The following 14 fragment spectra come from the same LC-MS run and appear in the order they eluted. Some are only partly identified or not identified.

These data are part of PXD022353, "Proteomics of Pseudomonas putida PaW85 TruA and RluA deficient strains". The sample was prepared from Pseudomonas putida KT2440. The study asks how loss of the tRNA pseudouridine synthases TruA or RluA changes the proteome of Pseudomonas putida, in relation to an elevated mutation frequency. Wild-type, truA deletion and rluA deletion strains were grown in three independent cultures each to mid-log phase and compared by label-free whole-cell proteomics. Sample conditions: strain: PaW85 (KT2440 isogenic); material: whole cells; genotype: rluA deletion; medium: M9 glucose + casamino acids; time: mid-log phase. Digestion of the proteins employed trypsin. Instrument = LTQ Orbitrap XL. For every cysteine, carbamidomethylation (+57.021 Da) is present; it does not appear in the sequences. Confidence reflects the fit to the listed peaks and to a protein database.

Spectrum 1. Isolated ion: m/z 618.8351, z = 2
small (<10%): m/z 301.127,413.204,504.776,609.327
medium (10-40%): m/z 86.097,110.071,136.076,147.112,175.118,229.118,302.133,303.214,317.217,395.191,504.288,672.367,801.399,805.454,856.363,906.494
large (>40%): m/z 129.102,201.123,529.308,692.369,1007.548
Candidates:
* EVTTLYPEKR with an M+1 precursor	99%
Modified residues: none | Elemental formula: C55H90N14O18 | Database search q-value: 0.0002
Peak annotations:
175.118 → y1
303.214 → y2
529.308 → y4
692.369 → y5
805.454 → y6
906.494 → y7
1007.548 → y8
229.118 → b2
413.204 → b4-H2O
201.123 → a2
609.327 → precursor-H2O++
86.097 → Imm-L/I
136.076 → Imm-Y

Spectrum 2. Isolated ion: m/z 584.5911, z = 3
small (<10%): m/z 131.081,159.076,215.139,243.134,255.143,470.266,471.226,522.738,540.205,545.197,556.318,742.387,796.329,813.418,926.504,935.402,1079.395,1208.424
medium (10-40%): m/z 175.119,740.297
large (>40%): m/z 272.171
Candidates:
* SAIEHEMHHYEDPR with an M+1 precursor	85%
* something unlisted	15%
Modified residues: none | Elemental formula: C74H107N23O25S | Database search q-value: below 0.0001
Peak annotations:
175.119 → y1
272.171 → y2
159.076 → b2
935.402 → b8
740.297 → b12++
255.143 → y2-NH3
131.081 → a2
215.139 → IE-CO internal
243.134 → IE internal
545.197 → HYED internal

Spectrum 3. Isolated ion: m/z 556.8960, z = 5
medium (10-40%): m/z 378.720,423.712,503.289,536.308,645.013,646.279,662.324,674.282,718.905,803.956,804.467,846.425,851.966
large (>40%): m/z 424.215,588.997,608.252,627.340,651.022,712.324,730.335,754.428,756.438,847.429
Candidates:
* APTFPESVADGTVATWHKKPGEAVKR with an M+1 precursor	90%
Modified residues: none | Elemental formula: C125H195N35O37 | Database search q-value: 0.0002
Peak annotations:
756.438 → y7
378.720 → y7++
718.905 → y12++
754.428 → y13++
503.289 → y13+++
803.956 → y14++
536.308 → y14+++
588.997 → y16+++
627.340 → y17+++
651.022 → y18+++
730.335 → b7
712.324 → b7-H2O

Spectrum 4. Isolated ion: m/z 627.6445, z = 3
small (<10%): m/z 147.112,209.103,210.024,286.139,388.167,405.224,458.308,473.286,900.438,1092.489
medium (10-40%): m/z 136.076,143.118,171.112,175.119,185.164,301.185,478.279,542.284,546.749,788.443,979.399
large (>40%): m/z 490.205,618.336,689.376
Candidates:
* AHSGHMATADLVACAIVR with an M+1 precursor	90%
Modified residues: only the fixed ones | Elemental formula: C78H130N26O24S2 | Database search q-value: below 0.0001
Peak annotations:
175.119 → y1
458.308 → y4
618.336 → y5
689.376 → y6
788.443 → y7
209.103 → b2
979.399 → b10
490.205 → b10++
1092.489 → b11
546.749 → b11++
388.167 → b8-H2O++
143.118 → VA-CO internal
171.112 → VA internal

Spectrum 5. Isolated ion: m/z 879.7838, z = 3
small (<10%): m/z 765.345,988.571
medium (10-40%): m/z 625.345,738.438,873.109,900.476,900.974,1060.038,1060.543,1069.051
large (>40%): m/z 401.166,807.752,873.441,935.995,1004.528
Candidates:
* VDADVQHATSLNHSATHLLHEALR with an M+2 precursor	90%
Modified residues: none | Elemental formula: C112H179N37O37 | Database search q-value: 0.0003
Peak annotations:
625.345 → y5
738.438 → y6
988.571 → y8
900.476 → y16++
935.995 → y17++
1004.528 → y18++
807.752 → y22+++
401.166 → b4
765.345 → b7
1060.038 → y19-NH3++
873.109 → precursor-H2O+++
873.441 → precursor-NH3+++
900.974 → y16++ M+1
1060.543 → y19-NH3++ M+1

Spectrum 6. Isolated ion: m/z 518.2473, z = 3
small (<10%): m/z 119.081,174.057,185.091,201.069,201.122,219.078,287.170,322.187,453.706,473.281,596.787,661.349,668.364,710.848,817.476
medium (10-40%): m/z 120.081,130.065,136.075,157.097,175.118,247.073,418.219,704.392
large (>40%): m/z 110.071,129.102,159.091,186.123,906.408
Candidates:
* MDLTGKPEFDGWR with an M+1 precursor	99%
Modified residues: none | Elemental formula: C69H102N18O21S | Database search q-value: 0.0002
Peak annotations:
175.118 → y1
418.219 → y3
906.408 → y7
453.706 → y7++
596.787 → y10++
710.848 → y12++
247.073 → b2
219.078 → a2
186.123 → GK internal
287.170 → TGK internal
120.081 → Imm-F
159.091 → Imm-W

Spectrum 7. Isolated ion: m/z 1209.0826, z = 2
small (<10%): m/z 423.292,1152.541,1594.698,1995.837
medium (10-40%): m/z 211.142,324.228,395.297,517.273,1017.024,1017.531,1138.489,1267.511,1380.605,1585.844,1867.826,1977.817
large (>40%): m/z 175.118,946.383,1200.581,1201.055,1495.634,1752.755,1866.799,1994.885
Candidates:
* IPLVQNGTVDLECGSTTN[Deamidated]NVER	95%
Modified residues: deamidation on N18 | Elemental formula: C99H165N29O39S | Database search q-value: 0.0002
Peak annotations:
175.118 → y1
517.273 → y4
1138.489 → y10
1267.511 → y11
1380.605 → y12
1495.634 → y13
1594.698 → y14
1752.755 → y16
1866.799 → y17
1994.885 → y18
1152.541 → y21++
211.142 → b2
324.228 → b3
423.292 → b4
1977.817 → y18-NH3
1200.581 → precursor-NH3++

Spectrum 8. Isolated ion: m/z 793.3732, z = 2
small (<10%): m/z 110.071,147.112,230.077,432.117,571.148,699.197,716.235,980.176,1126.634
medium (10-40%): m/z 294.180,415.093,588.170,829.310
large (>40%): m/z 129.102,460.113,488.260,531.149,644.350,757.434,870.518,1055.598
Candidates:
* CSDN[Ammonia-loss]AGQLLGVGHFK	70%
* something unlisted	30%
Peak annotations:
147.112 → y1
294.180 → y2
488.260 → y4
644.350 → y6
757.434 → y7
870.518 → y8
1055.598 → y10
1126.634 → y11
460.113 → b4
531.149 → b5
588.170 → b6
716.235 → b7
829.310 → b8
129.102 → y1-H2O
571.148 → b6-NH3
699.197 → b7-NH3
432.117 → a4
110.071 → Imm-H

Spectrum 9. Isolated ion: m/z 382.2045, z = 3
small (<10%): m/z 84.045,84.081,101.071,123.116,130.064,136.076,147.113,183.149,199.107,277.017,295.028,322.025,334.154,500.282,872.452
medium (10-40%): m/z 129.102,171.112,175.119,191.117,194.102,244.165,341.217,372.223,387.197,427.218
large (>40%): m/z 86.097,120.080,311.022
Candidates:
* WFMQPIPPK with an M+1 precursor	45%
* AFPTIDLPDR	5%
* something unlisted	50%
Different peptides fit this precursor.
Peak annotations (top candidate):
147.113 → y1
244.165 → y2
341.217 → y3
171.112 → y3++
334.154 → b2
129.102 → y1-H2O
84.045 → Imm-Q-NH3
84.081 → Imm-K-NH3
86.097 → Imm-L/I
101.071 → Imm-Q
120.080 → Imm-F

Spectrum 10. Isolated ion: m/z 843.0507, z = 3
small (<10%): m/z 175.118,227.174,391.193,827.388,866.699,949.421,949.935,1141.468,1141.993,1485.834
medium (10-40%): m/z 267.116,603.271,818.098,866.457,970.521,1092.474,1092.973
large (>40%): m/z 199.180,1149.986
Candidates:
* LIDGNDEDLERFVNEYPDTDR with an M+2 precursor	90%
Modified residues: none | Elemental formula: C107H161N29O42 | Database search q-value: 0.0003
Peak annotations:
175.118 → y1
391.193 → y3
603.271 → y5
827.388 → y13++
949.421 → y15++
1092.474 → y18++
1149.986 → y19++
227.174 → b2
1141.468 → y19-NH3++
199.180 → a2
1092.973 → y18++ M+1

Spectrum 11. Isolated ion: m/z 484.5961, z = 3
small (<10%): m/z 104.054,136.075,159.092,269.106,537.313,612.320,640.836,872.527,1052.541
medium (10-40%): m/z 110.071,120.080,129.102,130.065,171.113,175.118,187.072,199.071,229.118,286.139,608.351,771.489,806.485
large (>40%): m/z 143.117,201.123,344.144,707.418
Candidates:
* AVDLDMVVAFSKR with an M+1 precursor	99%
Modified residues: none | Elemental formula: C64H107N17O19S | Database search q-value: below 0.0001
Peak annotations:
175.118 → y1
537.313 → y4
608.351 → y5
707.418 → y6
806.485 → y7
640.836 → y11++
171.113 → b2
286.139 → b3
143.117 → a2
201.123 → DL-CO internal
229.118 → DL internal
344.144 → DLD internal
104.054 → Imm-M
120.080 → Imm-F

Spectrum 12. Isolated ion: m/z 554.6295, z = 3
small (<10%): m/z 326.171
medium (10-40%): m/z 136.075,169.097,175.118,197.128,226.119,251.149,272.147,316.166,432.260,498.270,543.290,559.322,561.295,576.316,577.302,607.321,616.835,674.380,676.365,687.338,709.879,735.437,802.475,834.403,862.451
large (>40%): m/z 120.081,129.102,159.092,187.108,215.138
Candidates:
* EIWDMALKLEGVTR with an M+1 precursor	99%
Modified residues: none | Elemental formula: C74H121N19O22S | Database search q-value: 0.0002
Peak annotations:
175.118 → y1
432.260 → y4
561.295 → y5
674.380 → y6
802.475 → y7
559.322 → y10++
616.835 → y11++
709.879 → y12++
543.290 → y5-H2O
272.147 → y5-H2O++
215.138 → a2
316.166 → MAL internal
159.092 → Imm-W

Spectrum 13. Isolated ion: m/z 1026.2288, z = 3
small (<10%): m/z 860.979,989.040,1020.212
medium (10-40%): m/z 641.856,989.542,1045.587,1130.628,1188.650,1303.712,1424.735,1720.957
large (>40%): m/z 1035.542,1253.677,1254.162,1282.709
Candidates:
* VKNQVMDGLLAANPIEVPKALLENEVNR with an M+2 precursor	55%
* something unlisted	45%
Peak annotations:
1282.709 → y11
641.856 → y11++
1720.957 → y15
860.979 → y15++
989.040 → y18++
1045.587 → y19++
1130.628 → y21++
1253.677 → y23++
989.542 → y18++ M+1

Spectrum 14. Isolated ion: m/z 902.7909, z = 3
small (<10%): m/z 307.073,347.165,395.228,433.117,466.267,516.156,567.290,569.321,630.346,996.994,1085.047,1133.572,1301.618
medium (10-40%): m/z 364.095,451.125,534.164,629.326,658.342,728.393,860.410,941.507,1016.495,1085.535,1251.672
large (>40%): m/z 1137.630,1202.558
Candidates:
* LPAGIGHEMAGVVTAVGEGVDDIAVGDR with an M+1 precursor	90%
Modified residues: none | Elemental formula: C115H189N33O40S | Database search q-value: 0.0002
Peak annotations:
347.165 → y3
630.346 → y6
860.410 → y8
1016.495 → y10
1202.558 → y12
1301.618 → y13
1133.572 → b12
567.290 → b12++
658.342 → b14-H2O++